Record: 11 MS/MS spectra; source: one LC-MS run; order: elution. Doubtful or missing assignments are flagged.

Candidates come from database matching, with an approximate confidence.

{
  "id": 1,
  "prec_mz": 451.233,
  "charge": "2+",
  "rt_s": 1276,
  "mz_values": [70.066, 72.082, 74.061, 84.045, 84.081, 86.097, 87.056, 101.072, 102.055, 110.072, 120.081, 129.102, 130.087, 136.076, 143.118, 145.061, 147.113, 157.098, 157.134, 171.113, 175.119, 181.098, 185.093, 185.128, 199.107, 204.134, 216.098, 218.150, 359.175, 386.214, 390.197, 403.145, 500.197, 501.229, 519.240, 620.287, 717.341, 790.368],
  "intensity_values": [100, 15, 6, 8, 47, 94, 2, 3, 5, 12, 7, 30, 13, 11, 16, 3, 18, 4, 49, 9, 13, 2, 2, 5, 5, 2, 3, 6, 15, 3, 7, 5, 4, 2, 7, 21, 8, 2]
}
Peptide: AIPTED[Carbamidomethyl]AK
ID confidence: 70%
Also possible: something else 30%
Ion assignments: 70.066 imm. P; 74.061 imm. T; 84.045 imm. E-18; 84.081 imm. K-17; 86.097 imm. L/I; 102.055 imm. E; 129.102 y1-18; 130.087 y1-17; 147.113 y1; 157.134 a2; 171.113 int PT-28; 181.098 int PT-18; 185.128 b2; 199.107 int PT; 218.150 y2; 359.175 y6(2+); 390.197 y3; 403.145 int TED[Carbamidomethyl]; 500.197 int PTED[Carbamidomethyl]; 501.229 y4-18; 519.240 y4; 620.287 y5; 717.341 y6

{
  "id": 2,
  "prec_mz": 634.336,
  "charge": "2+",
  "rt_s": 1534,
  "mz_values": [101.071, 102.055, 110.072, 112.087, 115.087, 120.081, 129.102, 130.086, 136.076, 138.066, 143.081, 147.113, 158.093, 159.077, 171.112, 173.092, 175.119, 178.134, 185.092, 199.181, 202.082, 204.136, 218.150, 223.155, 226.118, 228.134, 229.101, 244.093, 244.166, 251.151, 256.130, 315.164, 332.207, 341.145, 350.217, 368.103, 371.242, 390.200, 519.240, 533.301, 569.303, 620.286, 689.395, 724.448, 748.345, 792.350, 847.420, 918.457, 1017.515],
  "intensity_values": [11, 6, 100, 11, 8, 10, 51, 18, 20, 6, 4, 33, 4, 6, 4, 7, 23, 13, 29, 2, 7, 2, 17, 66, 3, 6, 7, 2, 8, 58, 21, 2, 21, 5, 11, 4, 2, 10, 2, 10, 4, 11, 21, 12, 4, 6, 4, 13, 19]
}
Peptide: HLVAVQTED[Carbamidomethyl]AK
ID confidence: 70%
Also possible: something else 30%
Ion assignments: 101.071 imm. Q; 102.055 imm. E; 110.072 imm. H; 129.102 y1-18; 130.086 y1-17; 147.113 y1; 171.112 int VA; 218.150 y2; 223.155 a2; 228.134 int VQ; 244.093 int D[Carbamidomethyl]A; 251.151 b2; 332.207 b3-18; 350.217 b3; 390.200 y3; 519.240 y4; 620.286 y5; 748.345 y6; 847.420 y7; 918.457 y8; 1017.515 y9

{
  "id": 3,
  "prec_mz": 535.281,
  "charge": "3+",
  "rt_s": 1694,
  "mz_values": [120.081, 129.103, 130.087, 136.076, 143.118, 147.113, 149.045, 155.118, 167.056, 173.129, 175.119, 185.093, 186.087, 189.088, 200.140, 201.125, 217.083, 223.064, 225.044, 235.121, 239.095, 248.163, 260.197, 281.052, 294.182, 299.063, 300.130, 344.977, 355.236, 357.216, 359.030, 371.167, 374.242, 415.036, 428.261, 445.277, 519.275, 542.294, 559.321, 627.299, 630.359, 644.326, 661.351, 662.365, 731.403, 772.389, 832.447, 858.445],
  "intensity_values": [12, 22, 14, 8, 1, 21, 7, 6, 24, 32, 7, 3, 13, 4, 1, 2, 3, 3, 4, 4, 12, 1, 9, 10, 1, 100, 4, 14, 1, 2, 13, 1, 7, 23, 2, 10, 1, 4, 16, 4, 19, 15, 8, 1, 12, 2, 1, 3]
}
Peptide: [Delta:H(2)C(2)]-KSISSDQTTANANIK
ID confidence: 90%
Also possible: -
Monoisotopic mass: 1602.8213 Da
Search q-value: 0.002
Ion assignments: 129.103 y1-18; 130.087 y1-17; 147.113 y1; 155.118 b1; 260.197 y2; 300.130 int NAN; 355.236 b3; 357.216 y3-17; 371.167 int ANAN; 374.242 y3; 445.277 y4; 542.294 y5-17; 559.321 y5; 627.299 b6-17; 630.359 y6; 644.326 b6; 731.403 y7; 772.389 b7; 832.447 y8

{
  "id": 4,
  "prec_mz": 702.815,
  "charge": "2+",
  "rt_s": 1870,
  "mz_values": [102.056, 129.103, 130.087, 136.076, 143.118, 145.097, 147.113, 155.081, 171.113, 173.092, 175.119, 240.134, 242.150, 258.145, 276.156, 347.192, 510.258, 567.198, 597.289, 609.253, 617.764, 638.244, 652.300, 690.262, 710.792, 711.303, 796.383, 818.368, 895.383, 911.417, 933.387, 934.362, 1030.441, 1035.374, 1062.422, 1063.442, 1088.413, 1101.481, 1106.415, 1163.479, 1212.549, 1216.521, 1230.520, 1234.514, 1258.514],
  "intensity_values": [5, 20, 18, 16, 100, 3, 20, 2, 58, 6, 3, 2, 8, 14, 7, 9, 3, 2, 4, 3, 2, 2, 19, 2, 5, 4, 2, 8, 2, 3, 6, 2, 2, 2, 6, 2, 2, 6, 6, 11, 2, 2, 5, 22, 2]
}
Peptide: AVATEDAQSYAEK with a sodium ion in place of a proton (+21.982 Da) (unlocalised)
ID confidence: 90%
Also possible: -
Ion assignments: 102.056 imm. E; 129.103 y1-18; 130.087 y1-17; 136.076 imm. Y; 143.118 a2; 145.097 int AT-28; 147.113 y1; 155.081 int AT-18; 171.113 b2; 173.092 int AT; 242.150 b3; 258.145 y2-18; 276.156 y2; 347.192 y3; 510.258 y4; 597.289 y5; 609.253 b6; 617.764 y11(2+); 796.383 y7; 895.383 b9; 933.387 y8; 1062.422 y9; 1163.479 y10; 1216.521 y11-18; 1230.520 a12; 1234.514 y11; 1258.514 b12

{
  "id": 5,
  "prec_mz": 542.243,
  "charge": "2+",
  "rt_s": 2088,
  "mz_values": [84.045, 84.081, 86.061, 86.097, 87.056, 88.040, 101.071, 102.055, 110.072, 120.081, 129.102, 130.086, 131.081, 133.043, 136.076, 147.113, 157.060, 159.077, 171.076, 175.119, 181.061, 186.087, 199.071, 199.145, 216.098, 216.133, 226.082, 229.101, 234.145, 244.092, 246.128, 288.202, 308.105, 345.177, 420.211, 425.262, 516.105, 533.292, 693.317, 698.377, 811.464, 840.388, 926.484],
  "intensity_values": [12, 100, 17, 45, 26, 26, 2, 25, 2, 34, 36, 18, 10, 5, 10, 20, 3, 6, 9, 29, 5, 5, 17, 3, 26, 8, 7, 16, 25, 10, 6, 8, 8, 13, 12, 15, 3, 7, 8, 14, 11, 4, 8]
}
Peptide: NEFC[Carbamidomethyl]LE[Carbamidomethyl]SK
ID confidence: 90%
Also possible: -
Monoisotopic mass: 1082.4703 Da
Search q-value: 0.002
Ion assignments: 84.045 imm. E-18; 84.081 imm. K-17; 86.097 imm. L/I; 87.056 a1; 102.055 imm. E; 120.081 imm. F; 129.102 y1-18; 130.086 y1-17; 133.043 imm. C(cam); 147.113 y1; 216.098 a2; 216.133 y2-18; 226.082 b2-18; 234.145 y2; 244.092 b2; 420.211 y3; 533.292 y4; 693.317 y5; 840.388 y6

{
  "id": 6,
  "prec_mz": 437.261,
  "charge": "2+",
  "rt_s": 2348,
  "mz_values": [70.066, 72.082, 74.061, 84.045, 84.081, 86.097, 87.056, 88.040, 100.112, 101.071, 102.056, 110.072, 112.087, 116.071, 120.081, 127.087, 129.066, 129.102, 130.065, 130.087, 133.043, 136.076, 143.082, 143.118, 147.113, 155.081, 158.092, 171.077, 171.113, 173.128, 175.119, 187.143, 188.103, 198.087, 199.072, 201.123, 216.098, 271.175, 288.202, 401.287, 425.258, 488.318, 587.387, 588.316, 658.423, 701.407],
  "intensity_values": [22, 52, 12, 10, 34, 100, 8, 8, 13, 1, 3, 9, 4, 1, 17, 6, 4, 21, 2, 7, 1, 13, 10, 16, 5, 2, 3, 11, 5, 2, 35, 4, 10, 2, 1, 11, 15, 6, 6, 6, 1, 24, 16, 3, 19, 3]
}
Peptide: NTAVSLLR
ID confidence: 98%
Also possible: -
Monoisotopic mass: 872.5080 Da
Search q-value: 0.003
Ion assignments: 72.082 imm. V; 74.061 imm. T; 86.097 imm. L/I; 87.056 a1; 112.087 imm. R-17; 143.118 int AV-28; 158.092 y1-17; 171.113 int AV; 173.128 int SL-28; 175.119 y1; 188.103 a2; 198.087 b2-18; 199.072 b2-17; 201.123 int SL; 216.098 b2; 271.175 y2-17; 288.202 y2; 401.287 y3; 488.318 y4; 587.387 y5; 658.423 y6

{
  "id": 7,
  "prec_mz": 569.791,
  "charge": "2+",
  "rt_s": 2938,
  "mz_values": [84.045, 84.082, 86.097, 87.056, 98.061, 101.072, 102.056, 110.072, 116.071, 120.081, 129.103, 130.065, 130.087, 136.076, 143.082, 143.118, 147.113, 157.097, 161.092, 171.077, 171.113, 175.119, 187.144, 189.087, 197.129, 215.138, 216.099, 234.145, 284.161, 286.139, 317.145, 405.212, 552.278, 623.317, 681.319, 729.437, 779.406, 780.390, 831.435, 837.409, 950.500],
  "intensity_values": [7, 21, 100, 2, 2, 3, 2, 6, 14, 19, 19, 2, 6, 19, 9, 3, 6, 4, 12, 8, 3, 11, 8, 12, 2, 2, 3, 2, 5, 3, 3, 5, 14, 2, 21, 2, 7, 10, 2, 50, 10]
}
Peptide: STIGVEFQ[Deamidated]TR
ID confidence: 95%
Also possible: -
Monoisotopic mass: 1137.5666 Da
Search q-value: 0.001
Ion assignments: 84.045 imm. E-18; 86.097 imm. L/I; 102.056 imm. E; 120.081 imm. F; 129.103 int GV-28; 143.118 int IG-28; 157.097 int GV; 161.092 a2; 171.077 b2-18; 171.113 int IG; 175.119 y1; 187.144 int TI-28; 189.087 b2; 197.129 int TI-18; 215.138 int TI; 284.161 b3-18; 286.139 int GVE; 405.212 y3; 552.278 y4; 681.319 y5; 780.390 y6; 837.409 y7; 950.500 y8

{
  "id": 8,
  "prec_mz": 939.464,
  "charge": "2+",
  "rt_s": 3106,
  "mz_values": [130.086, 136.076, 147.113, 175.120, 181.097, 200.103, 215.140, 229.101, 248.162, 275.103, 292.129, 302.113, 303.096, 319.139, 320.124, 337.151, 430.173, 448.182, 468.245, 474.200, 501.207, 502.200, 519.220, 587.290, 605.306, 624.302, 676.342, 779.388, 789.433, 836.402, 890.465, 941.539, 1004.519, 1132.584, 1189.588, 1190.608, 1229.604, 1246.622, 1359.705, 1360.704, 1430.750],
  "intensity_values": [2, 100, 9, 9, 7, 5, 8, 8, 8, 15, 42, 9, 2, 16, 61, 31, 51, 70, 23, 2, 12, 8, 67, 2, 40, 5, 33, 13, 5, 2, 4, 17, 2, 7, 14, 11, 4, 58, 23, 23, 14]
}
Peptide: [Formyl]-QYQALGGGANTIAHGYTK
ID confidence: 85%
Also possible: something else 15%
Monoisotopic mass: 1876.9068 Da
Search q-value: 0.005
Ion assignments: 130.086 y1-17; 136.076 imm. Y; 147.113 y1; 200.103 int QA; 215.140 int TI; 248.162 y2; 292.129 a2; 302.113 b2-18; 303.096 b2-17; 320.124 b2; 430.173 b3-18; 448.182 b3; 468.245 y4; 501.207 b4-18; 502.200 b4-17; 519.220 b4; 587.290 y5-18; 605.306 y5; 676.342 y6; 789.433 y7; 890.465 y8; 1004.519 y9; 1132.584 y11; 1189.588 y12; 1229.604 y13-17; 1246.622 y13; 1359.705 y14; 1360.704 y14 isotope; 1430.750 y15

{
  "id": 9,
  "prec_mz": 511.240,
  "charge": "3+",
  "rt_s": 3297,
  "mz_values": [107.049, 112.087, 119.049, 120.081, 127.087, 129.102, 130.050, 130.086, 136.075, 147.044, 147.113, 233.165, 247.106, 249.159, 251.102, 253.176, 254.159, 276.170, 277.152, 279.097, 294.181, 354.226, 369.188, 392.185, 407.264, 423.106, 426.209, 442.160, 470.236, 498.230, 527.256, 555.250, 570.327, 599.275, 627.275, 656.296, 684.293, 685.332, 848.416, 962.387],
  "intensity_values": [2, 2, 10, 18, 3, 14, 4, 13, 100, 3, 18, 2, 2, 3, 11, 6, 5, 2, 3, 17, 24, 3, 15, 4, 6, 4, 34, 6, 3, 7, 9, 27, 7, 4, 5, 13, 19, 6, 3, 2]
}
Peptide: RPD[Carbamidomethyl]EEYDYLFK
ID confidence: 25%
Also possible: RPDEE[Carbamidomethyl]YDYLFK 25%; RPDE[Carbamidomethyl]EYDYLFK 20%; something else 30%
Too few site-determining ions to place the modification firmly.
Ion assignments (top candidate): 112.087 imm. R-17; 120.081 imm. F; 129.102 y1-18; 130.086 y1-17; 136.075 imm. Y; 147.113 y1; 251.102 int YD-28; 254.159 b2; 276.170 y2-18; 277.152 y2-17; 279.097 int YD; 294.181 y2; 407.264 y3; 426.209 b3; 442.160 int YDY; 527.256 a4; 555.250 b4; 570.327 y4; 656.296 a5; 684.293 b5; 848.416 y6; 962.387 b7

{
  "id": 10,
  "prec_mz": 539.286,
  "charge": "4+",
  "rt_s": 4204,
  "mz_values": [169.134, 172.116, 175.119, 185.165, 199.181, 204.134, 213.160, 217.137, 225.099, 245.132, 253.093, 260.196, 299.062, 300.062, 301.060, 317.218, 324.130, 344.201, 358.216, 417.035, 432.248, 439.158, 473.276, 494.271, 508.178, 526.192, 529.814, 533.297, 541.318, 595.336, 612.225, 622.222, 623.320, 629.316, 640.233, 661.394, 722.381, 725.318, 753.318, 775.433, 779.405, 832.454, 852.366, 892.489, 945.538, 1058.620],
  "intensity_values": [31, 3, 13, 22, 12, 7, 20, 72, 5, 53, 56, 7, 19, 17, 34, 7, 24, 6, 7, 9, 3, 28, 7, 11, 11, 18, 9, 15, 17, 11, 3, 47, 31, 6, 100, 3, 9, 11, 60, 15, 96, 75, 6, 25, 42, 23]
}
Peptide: DHADSNIVIMLIGNKTD[Carbamidomethyl]LK
ID confidence: 65%
Also possible: DHADSNIVIMLIGNKTDLK[Carbamidomethyl] 10%; something else 25%
Too few site-determining ions to place the modification firmly.
Ion assignments (top candidate): 185.165 int IV-28; 213.160 int IV; 217.137 int IM-28; 225.099 a2; 245.132 int IM; 253.093 b2; 260.196 y2; 324.130 b3; 344.201 int VIM; 358.216 int IML; 432.248 y3; 439.158 b4; 473.276 y8(2+); 508.178 b5-18; 526.192 b5; 529.814 y9(2+); 533.297 y4; 595.336 y10(2+); 622.222 b6-18; 640.233 b6; 661.394 y5; 725.318 a7; 753.318 b7; 775.433 y6; 832.454 y7; 945.538 y8; 1058.620 y9

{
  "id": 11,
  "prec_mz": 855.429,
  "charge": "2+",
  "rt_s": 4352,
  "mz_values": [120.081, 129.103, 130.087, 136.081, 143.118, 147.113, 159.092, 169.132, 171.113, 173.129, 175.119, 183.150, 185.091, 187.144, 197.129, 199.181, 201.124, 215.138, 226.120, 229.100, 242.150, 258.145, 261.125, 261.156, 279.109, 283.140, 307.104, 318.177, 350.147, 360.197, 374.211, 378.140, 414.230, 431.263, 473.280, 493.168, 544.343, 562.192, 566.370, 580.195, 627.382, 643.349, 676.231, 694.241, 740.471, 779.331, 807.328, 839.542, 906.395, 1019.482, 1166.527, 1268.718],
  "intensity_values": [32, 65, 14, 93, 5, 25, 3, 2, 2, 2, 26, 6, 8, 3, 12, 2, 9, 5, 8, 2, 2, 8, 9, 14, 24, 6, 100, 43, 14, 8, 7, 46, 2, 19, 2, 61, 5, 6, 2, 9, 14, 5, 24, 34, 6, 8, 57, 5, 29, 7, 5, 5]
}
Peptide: [Delta:H(2)C(2)]-QHANPNMSIM[Oxidation]LIGNK
ID confidence: 75%
Also possible: [Delta:H(2)C(2)]-QHANPNM[Oxidation]SIMLIGNK 5%; something else 20%
Too few site-determining ions to place the modification firmly.
Ion assignments (top candidate): 129.103 y1-18; 130.087 y1-17; 147.113 y1; 261.156 y2; 318.177 y3; 414.230 y4-17; 431.263 y4; 544.343 y5; 627.382 y6-64; 740.471 y7-64; 906.395 b8; 1019.482 b9; 1166.527 b10

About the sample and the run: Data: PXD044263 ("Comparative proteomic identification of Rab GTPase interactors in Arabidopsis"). The sample material stems from Arabidopsis thaliana. Proteins were digested with trypsin. The instrument used was Q Exactive.